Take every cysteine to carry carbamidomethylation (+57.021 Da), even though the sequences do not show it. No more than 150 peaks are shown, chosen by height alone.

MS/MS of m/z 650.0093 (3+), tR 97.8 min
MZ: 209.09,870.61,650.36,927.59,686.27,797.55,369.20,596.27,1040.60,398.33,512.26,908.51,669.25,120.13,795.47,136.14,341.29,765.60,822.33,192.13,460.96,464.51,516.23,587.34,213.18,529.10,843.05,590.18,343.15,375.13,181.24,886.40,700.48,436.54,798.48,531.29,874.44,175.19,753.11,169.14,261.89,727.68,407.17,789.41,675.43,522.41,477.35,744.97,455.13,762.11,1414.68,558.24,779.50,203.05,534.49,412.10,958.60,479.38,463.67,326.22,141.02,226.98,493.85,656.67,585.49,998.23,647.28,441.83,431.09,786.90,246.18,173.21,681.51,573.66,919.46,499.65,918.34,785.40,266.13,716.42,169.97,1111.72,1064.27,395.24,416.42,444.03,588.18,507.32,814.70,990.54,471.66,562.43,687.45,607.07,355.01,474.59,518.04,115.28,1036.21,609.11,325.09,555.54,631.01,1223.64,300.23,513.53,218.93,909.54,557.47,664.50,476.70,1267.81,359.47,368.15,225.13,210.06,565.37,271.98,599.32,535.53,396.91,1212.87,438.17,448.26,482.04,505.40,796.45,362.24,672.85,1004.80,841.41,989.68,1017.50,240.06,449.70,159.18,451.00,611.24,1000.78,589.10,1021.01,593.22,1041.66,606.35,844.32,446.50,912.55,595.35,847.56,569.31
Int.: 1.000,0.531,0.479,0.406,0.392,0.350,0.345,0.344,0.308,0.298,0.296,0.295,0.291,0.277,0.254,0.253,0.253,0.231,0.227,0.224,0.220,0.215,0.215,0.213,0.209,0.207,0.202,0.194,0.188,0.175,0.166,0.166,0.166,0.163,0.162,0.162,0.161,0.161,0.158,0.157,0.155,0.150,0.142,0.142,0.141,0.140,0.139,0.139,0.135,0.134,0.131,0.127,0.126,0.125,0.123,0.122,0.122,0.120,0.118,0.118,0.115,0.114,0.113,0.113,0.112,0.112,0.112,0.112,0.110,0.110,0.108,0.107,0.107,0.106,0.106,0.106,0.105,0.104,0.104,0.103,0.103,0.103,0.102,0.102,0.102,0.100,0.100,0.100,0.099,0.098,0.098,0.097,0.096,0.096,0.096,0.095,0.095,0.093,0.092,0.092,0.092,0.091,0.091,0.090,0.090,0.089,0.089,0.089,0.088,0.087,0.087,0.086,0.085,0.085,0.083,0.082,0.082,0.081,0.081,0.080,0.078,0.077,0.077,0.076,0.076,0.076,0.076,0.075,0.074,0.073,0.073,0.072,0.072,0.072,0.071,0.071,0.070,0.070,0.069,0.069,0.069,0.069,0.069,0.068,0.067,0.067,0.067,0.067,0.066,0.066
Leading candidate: AHPDLFNILLQVMDHGK
Estimated confidence: firm, 99%
Modified residues: none; Theoretical neutral mass: 1947.0037 Da; Mass error: +1.2 ppm; Matched intensity: 24%; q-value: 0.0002; Protein match: ATP-dependent Clp protease ATP-binding subunit ClpA (clpA, A0A1S1P5W2); Position in protein: 583-599
Annotated peaks:
b2 209.09
y15++ 870.61
y8 927.59
y6 686.27
y9 1040.60
b7++ 398.33
b8 908.51
immonium F 120.13
b7 795.47
y3 341.29
y8++ 464.51
y5 587.34
b12++ or b6 681.51
y5 isotope 588.18
y6 isotope 687.45
b8 isotope 909.54
y11 1267.81
y9 isotope 1041.66
y5-H2O 569.31

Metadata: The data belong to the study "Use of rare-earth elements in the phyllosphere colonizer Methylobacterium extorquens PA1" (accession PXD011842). The sample derives from Methylorubrum extorquens PA1. Recorded for this sample: strain: PA1; material: bacterial cells. The proteins were cleaved with trypsin. Run on Orbitrap Fusion, fragmented with HCD. Fragment m/z values are accurate only to about 0.5.